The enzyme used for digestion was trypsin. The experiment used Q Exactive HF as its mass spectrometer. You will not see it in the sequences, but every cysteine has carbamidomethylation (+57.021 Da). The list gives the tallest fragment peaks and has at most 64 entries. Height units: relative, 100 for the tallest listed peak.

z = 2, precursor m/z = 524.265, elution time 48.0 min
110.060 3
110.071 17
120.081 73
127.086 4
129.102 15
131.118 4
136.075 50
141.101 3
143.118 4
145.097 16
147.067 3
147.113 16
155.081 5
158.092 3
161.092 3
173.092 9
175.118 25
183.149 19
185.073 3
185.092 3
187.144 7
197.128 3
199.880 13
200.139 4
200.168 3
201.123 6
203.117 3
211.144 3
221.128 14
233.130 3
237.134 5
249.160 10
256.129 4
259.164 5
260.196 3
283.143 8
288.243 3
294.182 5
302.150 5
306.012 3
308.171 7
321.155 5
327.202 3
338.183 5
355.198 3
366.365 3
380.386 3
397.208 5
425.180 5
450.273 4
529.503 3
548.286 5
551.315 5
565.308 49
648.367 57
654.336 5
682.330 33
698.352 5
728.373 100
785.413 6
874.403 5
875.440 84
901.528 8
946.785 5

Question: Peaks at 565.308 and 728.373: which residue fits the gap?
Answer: The gap amounts to 163.065; the matching residue is tyrosine (Y) at residue mass 163.063.

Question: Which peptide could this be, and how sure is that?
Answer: ATFYNLYR (0.99)

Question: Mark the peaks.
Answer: 120.081 is imm F | 136.075 is imm Y | 145.097 is a2 | 155.081 is b2-H2O | 158.092 is y1-NH3 | 173.092 is b2 | 175.118 is y1 | 302.150 is b3-H2O | 321.155 is y2-NH3 | 338.183 is y2 | 425.180 is internal-FYN | 548.286 is y4-NH3 | 565.308 is y4 | 728.373 is y5 | 875.440 is y6
Likely co-fragmented peptide: VHAYGPGLQPTGVFK/3 at m/z 524.28, with 147.113 is y1 | 237.134 is b2 | 294.182 is y2 | 308.171 is b3 | 450.273 is y4 | 551.315 is y5 | 648.367 is y6 | 682.330 is b7